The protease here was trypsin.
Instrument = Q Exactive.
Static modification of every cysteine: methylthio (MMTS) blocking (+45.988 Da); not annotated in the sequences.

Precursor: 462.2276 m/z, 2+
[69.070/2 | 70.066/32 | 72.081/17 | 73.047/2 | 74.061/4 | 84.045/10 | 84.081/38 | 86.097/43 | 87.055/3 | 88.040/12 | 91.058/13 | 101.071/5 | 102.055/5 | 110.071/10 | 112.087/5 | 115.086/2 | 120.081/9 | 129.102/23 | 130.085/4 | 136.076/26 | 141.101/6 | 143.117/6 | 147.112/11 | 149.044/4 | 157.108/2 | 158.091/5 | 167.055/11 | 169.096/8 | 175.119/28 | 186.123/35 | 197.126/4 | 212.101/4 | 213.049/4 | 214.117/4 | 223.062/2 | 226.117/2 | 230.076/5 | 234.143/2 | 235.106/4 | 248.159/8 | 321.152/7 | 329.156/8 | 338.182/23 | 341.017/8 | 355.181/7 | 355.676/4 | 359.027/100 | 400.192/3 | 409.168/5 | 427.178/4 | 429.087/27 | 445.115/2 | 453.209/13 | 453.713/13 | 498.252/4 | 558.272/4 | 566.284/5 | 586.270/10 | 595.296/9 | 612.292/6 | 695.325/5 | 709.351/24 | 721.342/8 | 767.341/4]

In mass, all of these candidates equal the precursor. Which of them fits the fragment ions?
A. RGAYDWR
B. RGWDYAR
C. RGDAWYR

Which one? C, RGDAWYR.

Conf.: 0.99
Marked peaks: 88.040 is Imm-D, 112.087 is Imm-R-NH3, 136.076 is Imm-Y, 157.108 is y1-H2O, 158.091 is y1-NH3, 175.119 is y1, 321.152 is y2-NH3, 329.156 is b3, 338.182 is y2, 400.192 is b4, 453.713 is precursor-NH3^2+, 558.272 is a5, 586.270 is b5, 595.296 is y4, 767.341 is y6